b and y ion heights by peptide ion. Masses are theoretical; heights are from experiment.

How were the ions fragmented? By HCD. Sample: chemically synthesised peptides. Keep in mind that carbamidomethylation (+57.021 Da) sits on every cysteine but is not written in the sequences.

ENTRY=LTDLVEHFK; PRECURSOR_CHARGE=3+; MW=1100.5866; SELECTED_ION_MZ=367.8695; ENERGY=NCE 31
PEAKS
659.351|100% <y5>
560.283|66% <y4>
431.240|51% <y3>
772.435|48% <y6>
294.181|46% <y2>
147.113|32% <y1>
330.166|28% <b3>
386.721|19% <y6^2+>
887.462|19% <y7>
444.235|11% <y7^2+>
215.139|10% <b2>
494.759|7% <y8^2+>

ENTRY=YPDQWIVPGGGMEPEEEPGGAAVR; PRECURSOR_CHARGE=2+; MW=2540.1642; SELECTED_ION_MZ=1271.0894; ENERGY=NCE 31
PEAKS
1639.738|100% <y17>
627.357|26% <y7>
1111.538|26% <y11>
803.372|23% <b6>
902.441|20% <b7>
690.288|17% <b5>
504.209|15% <b4>
1738.807|15% <y18>
885.442|10% <y9>
756.400|9% <y8>
820.373|8% <y17^2+>
1542.685|7% <y16>
175.119|5% <y1>
376.150|5% <b3>
1428.642|5% <y14>
1851.891|5% <y19>
1485.664|4% <y15>
261.123|3% <b2>
1113.536|3% <b10>
1240.580|3% <y12>
274.187|2% <y2>
473.283|2% <y5>
869.907|2% <y18^2+>
999.493|2% <b8>
1170.558|2% <b11>
1430.641|2% <b13>

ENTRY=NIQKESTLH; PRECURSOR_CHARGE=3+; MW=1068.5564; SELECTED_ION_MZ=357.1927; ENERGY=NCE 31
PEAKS
156.077|100% <y1>
457.241|13% <y4>
269.161|10% <y2>
357.693|9% <y6^2+>
586.283|8% <y5>
370.208|6% <y3>
714.378|4% <y6>
421.722|3% <y7^2+>

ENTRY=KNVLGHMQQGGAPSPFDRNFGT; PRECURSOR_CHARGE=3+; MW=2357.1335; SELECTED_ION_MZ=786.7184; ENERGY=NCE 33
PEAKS
953.448|100% <y8>
1137.532|100% <y10>
477.227|50% <y8^2+>
1040.480|33% <y9>
575.793|30% <b11^2+>
569.270|29% <y10^2+>
594.299|29% <y5>
611.311|29% <b12^2+>
1221.616|24% <b12>
649.378|19% <b6>
780.419|19% <b7>
856.395|19% <y7>
908.477|18% <b8>
709.326|16% <y6>
1322.612|15% <y13>
325.193|13% <b6^2+>
454.742|12% <b8^2+>
518.771|12% <b9^2+>
547.282|10% <b10^2+>
120.066|8% <y1>
342.214|7% <b3>
1093.557|7% <b10>
1150.579|7% <b11>
1208.569|7% <y11>
1265.591|6% <y12>
243.145|5% <b2>
455.298|5% <b4>
512.319|5% <b5>
1018.000|5% <b19^2+>
1036.536|5% <b9>
390.713|4% <b7^2+>
520.743|4% <y9^2+>
952.429|4% <y18^2+>
1115.526|4% <y21^2+>
177.087|3% <y2>
703.354|3% <b14^2+>

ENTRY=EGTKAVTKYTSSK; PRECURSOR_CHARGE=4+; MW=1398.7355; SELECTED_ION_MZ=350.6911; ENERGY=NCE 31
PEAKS
585.288|100% <y5>
321.177|43% <y3>
407.719|39% <y7^2+>
422.225|37% <y4>
234.145|30% <y2>
147.113|28% <y1>
814.430|18% <y7>
713.383|17% <y6>
357.195|15% <y6^2+>
457.253|12% <y8^2+>
492.772|9% <y9^2+>
424.238|5% <y12^3+>
556.819|4% <y10^2+>
293.148|2% <y5^2+>